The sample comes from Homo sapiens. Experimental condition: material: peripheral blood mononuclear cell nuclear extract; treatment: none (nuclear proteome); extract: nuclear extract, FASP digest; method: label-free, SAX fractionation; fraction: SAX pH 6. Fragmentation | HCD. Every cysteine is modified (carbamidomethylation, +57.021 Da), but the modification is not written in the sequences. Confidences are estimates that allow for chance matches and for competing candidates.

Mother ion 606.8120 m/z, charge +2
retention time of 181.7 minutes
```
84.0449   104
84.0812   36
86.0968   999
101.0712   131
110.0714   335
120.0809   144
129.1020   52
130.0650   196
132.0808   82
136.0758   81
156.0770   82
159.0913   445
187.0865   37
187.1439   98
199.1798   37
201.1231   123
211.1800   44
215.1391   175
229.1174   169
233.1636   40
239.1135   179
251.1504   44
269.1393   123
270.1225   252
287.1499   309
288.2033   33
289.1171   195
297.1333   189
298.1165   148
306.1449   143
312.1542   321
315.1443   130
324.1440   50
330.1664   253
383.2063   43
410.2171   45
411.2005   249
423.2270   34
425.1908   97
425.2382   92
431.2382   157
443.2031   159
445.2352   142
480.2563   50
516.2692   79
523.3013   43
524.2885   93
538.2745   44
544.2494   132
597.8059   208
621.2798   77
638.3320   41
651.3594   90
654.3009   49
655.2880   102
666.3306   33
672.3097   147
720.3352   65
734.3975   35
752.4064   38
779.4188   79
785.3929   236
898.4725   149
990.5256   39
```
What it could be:
- QWLLQTHWT [confident, 99%]
Mods: none | Molecular formula: C58H81N15O14 | Matched intensity: 61% | Protein: Fermitin family homolog 3 (FERMT3, Q86UX7) | Residues whose order the peaks leave open: Q1-W2, W8-T9
Interpreted peaks:
m/z 84.04: immonium Q-NH3
m/z 86.10: immonium L/I
m/z 101.07: a1
m/z 110.07: immonium H
m/z 159.09: immonium W
m/z 239.11: int(TH)
m/z 287.15: a2
m/z 297.13: b2-H2O
m/z 298.12: b2-NH3
m/z 306.14: y2
m/z 315.14: b2
m/z 324.14: int(HW)
m/z 410.22: b3-H2O
m/z 411.20: b3-NH3
m/z 425.19: y3-H2O
m/z 443.20: y3
m/z 445.24: b7-H2O 2+
m/z 480.26: int(LQTH)
m/z 523.30: b4-H2O
m/z 524.29: b4-NH3
m/z 538.27: b8-H2O 2+
m/z 544.25: y4
m/z 597.81: precursor-H2O 2+
m/z 651.36: b5-H2O
m/z 654.30: y5-H2O
m/z 655.29: y5-NH3
m/z 672.31: y5
m/z 752.41: b6-H2O
m/z 785.39: y6
m/z 898.47: y7